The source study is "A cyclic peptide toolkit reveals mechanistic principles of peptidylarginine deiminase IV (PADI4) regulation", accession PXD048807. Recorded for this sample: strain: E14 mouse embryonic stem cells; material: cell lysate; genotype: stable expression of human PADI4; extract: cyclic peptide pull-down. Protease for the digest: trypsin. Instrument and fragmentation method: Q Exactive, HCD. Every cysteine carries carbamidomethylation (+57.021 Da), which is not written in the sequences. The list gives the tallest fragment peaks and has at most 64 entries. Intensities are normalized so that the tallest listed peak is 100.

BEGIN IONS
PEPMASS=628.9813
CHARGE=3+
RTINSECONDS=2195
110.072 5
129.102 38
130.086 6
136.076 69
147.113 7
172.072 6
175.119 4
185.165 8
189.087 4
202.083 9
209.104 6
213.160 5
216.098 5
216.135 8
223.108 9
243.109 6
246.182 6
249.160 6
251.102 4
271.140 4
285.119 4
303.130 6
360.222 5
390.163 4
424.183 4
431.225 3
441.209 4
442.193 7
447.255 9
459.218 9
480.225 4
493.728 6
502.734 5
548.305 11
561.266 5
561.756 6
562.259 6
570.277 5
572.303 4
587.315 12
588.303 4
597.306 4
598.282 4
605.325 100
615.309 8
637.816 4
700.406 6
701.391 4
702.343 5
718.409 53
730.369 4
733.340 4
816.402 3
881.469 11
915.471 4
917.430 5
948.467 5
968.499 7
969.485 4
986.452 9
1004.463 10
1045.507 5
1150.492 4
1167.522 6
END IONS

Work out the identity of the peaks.
* 147.113 = y1+
* 246.182 = y2+
* 360.222 = y3+
* 447.255 = y4+
* 548.305 = y5+
* 605.325 = y6+
* 718.409 = y7+
* 881.469 = y8+
* 968.499 = y9+
* 216.135 = b2+
* 459.218 = b4+
* 615.309 = b6+
* 702.343 = b7+
* 917.430 = b9+
* 1004.463 = b10+
* 502.734 = b10++
* 1167.522 = b11+
* 129.102 = y1-H2O+
* 130.086 = y1-NH3+
* 587.315 = y6-H2O+
* 588.303 = y6-NH3+
* 700.406 = y7-H2O+
* 701.391 = y7-NH3+
* 441.209 = b4-H2O+
* 442.193 = b4-NH3+
* 597.306 = b6-H2O+
* 598.282 = b6-NH3+
* 986.452 = b10-H2O+
* 493.728 = b10-H2O++
* 1150.492 = b11-NH3+
* 431.225 = a4+
* 172.072 = int NG
* 189.087 = int ST
* 202.083 = int NS
* 216.098 = int TN
* 223.108 = int SY-CO
* 251.102 = int SY
* 271.140 = int NGV
* 285.119 = int STN-H2O
* 303.130 = int STN
* 390.163 = int STNS
* 136.076 = Y immonium

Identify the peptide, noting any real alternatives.
1. SKENGVSTNSYLGTSNVK (0.99)